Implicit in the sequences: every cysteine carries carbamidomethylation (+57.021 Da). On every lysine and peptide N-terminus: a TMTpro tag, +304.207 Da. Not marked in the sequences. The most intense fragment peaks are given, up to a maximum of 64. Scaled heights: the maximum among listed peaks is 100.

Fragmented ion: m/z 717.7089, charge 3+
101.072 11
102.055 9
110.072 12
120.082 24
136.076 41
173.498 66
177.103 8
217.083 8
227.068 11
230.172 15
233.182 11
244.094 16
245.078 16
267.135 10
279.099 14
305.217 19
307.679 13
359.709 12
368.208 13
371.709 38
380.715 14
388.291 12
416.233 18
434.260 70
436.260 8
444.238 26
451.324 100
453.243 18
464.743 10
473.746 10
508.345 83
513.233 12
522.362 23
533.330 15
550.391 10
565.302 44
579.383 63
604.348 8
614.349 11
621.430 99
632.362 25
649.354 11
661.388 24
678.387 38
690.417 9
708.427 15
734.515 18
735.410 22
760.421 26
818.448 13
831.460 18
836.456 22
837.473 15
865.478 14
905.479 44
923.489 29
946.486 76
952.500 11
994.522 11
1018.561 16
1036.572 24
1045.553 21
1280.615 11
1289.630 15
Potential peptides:
1) MEIGTSLYDEEGAK, very high
Mods: only the fixed ones; Molecular formula: C81[13C]14H153N17[15N]4O32S; Matched intensity: 36%; Cleavages seen: 13 of 13; Protein: Phosphoglycerate kinase 1 (Pgk1, P09411); Location: 251-264; Taxon: Mus musculus
Peak assignments: {"102.06": "E immonium", "136.08": "Y immonium", "305.22": "whole tag", "436.26": "b1", "451.32": "y1", "522.36": "y2", "565.30": "b2", "579.38": "y3", "678.39": "b3", "690.42": "y4-H2O", "708.43": "y4", "735.41": "b4", "818.45": "b5-H2O", "836.46": "b5", "837.47": "y5", "905.48": "b6-H2O", "923.49": "b6", "952.50": "y6", "1018.56": "b7-H2O", "1036.57": "b7"}

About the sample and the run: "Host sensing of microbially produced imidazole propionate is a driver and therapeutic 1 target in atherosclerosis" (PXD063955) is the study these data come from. The biological material was derived from Mus musculus. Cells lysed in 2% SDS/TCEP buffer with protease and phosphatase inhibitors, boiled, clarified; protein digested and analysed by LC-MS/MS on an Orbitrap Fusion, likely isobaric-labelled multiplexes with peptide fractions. Peptides were generated by digestion with trypsin. The instrument in this experiment was Orbitrap Fusion; ions were fragmented by HCD.